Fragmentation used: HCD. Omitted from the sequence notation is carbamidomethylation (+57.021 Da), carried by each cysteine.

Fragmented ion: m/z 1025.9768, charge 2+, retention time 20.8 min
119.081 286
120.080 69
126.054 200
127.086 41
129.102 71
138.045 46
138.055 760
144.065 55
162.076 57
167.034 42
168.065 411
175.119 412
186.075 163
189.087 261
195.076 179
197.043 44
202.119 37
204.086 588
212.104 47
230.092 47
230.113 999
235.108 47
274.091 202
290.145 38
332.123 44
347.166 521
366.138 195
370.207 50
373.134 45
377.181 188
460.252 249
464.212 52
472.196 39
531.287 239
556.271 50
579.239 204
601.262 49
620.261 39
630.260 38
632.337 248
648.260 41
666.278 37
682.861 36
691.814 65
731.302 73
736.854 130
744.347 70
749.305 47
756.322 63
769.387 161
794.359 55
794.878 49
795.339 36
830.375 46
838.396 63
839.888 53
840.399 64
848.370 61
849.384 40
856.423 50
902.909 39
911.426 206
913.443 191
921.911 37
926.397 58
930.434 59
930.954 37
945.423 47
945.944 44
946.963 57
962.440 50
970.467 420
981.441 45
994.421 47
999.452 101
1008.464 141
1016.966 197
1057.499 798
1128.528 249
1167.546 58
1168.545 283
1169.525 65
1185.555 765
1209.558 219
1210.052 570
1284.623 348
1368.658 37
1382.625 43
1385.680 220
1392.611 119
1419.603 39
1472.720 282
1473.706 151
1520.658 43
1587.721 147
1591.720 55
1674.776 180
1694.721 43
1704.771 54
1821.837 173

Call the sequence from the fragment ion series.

The neutral mass calculated from the precursor m/z 1025.9768 and charge 2+ is 2049.939 Da.

y series, C-terminal end first, starting from the mass of water plus a proton (19.018):
y1 175.119: +156.101 = R
y2 290.145: +115.026 = D
y3 347.166: +57.021 = G
y4 460.252: +113.086 = L/I
y5 531.287: +71.035 = A
y6 632.337: +101.050 = T
y7 769.387: +137.050 = H
y8 856.423: +87.036 = S
y9 913.443: +57.020 = G
y10 970.467: +57.024 = G
y11 1057.499: +87.032 = S
y12 1185.555: +128.056 = Q
y13 1284.623: +99.068 = V
y14 1385.680: +101.057 = T
y15 1472.720: +87.040 = S
y17 1674.776: +202.056 = a gap (could be D + S, in either order)
y18 1821.837: +147.061 = F
Remaining mass between the last y ion and MH+: 229.11 = a gap (could be Q + T, in either order)

Reading from the N-terminal end, the b series starts at a proton (1.007):
b2 230.113: +229.106 = a gap (could be Q + T, in either order)
b3 377.181: +147.068 = F
b4 464.212: +87.031 = S
b5 579.239: +115.027 = D
b6 666.278: +87.039 = S
b ion 1419.603: +753.325 = an unassigned stretch
b ion 1520.658: +101.055 = T
b ion 1704.771: +184.113 = a gap (could be A + L/I, in either order)
The last b ion falls 328.16 short of MH+ minus water, which corresponds to an unassigned stretch

Together the steps give <gap 229.106>FSDSTVQSGGSHTALGDR, with each open stretch written as its mass. I and L are not distinguished.

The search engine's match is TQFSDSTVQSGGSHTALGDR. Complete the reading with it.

The gap of 229.106 is TQ, calculated 229.106.
Total: 2049.935 Da calculated, 2049.939 Da from the precursor.

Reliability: 0.99
What each peak is: 120.08: imm. F, 175.12: y1, 189.09: ST internal, 202.12: a2, 212.10: b2-H2O, 230.11: b2, 235.11: FS internal, 290.15: y2, 347.17: y3, 377.18: b3, 460.25: y4, 464.21: b4, 531.29: y5, 579.24: b5, 632.34: y6, 648.26: b6-H2O, 666.28: b6, 736.85: y15^2, 749.31: b7-H2O, 769.39: y7, 794.36: y16^2, 848.37: b8-H2O, 856.42: y8, 902.91: y18-NH3^2, 911.43: y18^2, 913.44: y9, 970.47: y10, 1016.97: precursor-H2O^2, 1057.50: y11, 1167.55: y12-H2O, 1168.55: y12-NH3, 1185.56: y12, 1284.62: y13, 1368.66: y14-NH3, 1385.68: y14, 1419.60: b14, 1472.72: y15, 1520.66: b15, 1587.72: y16, 1591.72: b16, 1674.78: y17, 1704.77: b17, 1821.84: y18